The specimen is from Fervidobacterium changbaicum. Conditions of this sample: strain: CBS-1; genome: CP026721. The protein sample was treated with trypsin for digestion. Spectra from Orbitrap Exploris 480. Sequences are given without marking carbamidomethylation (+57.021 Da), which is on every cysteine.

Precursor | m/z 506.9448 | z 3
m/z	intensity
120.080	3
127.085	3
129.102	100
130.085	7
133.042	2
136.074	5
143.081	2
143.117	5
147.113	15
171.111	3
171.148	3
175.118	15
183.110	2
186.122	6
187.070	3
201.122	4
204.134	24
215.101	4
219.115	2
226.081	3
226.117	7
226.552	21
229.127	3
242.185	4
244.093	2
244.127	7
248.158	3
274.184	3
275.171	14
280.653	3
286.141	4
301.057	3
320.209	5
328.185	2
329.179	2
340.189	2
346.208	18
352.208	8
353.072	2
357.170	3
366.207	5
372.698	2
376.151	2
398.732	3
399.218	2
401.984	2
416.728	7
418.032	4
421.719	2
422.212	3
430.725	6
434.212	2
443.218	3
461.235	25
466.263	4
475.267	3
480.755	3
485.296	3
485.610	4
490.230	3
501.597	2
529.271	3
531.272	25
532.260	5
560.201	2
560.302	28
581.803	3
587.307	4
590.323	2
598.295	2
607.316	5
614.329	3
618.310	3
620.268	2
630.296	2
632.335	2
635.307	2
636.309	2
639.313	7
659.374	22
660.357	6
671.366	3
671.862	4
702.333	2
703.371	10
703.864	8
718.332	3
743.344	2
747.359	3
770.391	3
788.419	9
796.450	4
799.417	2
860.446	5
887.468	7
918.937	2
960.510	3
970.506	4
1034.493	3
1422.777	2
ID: LKDKM[Oxidation]VEVVDAAGK
P(correct): 99%
PTMs: oxidation on M5 | Precursor error: +0.2 ppm | Matched intensity: 60% | Cleavages seen: 13 of 13 | Species: Fervidobacterium changbaicum | Precursor neutral mass: 1517.813 Da | Order not fixed by the main ion series: none
Assigned peaks: y1-H2O = 129.102; y1-NH3 = 130.085; y1 = 147.113; y2-H2O = 186.122; y2 = 204.134; b2 = 242.185; y3 = 275.171; y6^2+ = 280.653; internal-VEV = 328.185; y4-NH3 = 329.179; b3-NH3 = 340.189; y4 = 346.208; b6^2+ = 366.207; internal-M[Oxidation]VE = 376.151; b7-H2O^2+ = 421.719; b7-NH3^2+ = 422.212; b7^2+ = 430.725; y5-H2O = 443.218; y5 = 461.235; b4 = 485.296; precursor-CH4SO^3+ = 485.610; internal-DKM[Oxidation]V = 490.230; y6 = 560.302; y11^2+ = 581.803; b10^2+ = 587.307; y12-CH4SO^2+ = 607.316; b5-H2O = 614.329; b5 = 632.335; y12^2+ = 639.313; y7 = 659.374; y13-CH4SO^2+ = 671.366; y13-CH4SO^2+ isotope = 671.862; y13^2+ = 703.371; y8-H2O = 770.391; y8 = 788.419; b7-CH4SO = 796.450; b7 = 860.446; y9 = 887.468; y10 = 1034.493